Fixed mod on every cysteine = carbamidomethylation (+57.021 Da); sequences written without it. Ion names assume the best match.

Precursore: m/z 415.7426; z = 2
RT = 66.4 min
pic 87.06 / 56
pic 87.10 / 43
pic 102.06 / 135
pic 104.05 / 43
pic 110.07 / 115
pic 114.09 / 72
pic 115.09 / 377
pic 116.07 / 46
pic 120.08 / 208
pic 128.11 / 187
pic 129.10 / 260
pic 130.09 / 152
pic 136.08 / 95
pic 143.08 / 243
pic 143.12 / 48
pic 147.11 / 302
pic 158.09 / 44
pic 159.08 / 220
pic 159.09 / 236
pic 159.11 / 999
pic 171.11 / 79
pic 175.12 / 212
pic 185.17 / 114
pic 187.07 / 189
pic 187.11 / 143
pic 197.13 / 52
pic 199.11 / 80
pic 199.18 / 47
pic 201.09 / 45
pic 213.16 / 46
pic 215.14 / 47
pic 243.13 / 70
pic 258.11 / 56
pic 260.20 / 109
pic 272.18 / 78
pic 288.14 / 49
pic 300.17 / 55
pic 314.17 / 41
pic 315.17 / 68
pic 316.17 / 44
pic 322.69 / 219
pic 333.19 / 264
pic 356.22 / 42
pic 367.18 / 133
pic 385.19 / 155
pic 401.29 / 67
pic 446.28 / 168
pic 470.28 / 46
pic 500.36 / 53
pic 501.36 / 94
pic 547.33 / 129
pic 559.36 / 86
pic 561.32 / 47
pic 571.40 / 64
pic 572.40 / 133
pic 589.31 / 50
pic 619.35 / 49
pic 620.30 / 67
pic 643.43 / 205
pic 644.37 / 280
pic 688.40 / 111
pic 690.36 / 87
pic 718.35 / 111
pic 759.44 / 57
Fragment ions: 147.11 is y1 | 333.19 is y2 | 446.28 is y3 | 559.36 is y4 | 688.40 is y5 | 759.44 is y6 | 143.08 is b2 | 129.10 is y1-H2O | 130.09 is y1-NH3 | 316.17 is y2-NH3 | 115.09 is a2 | 314.17 is int. AEL | 356.22 is int. ELI | 102.06 is Imm-E | 159.09 is Imm-W
Suggested sequence: AAELIWK (secure)
Elemental formula: C40H63N9O10
Calculated mass: 829.4698 Da
Mass error: +1.0 ppm
Matched intensity: 31%
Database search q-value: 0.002
Source protein: LanC-like protein 3 homolog (A0A8R1WHK4)
Species: Bombyx mori

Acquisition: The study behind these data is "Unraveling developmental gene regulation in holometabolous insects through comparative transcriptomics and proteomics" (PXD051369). The analysed material came from Bombyx mori. enzyme=trypsin. Instrument = Orbitrap Exploris 480; fragmentation = HCD.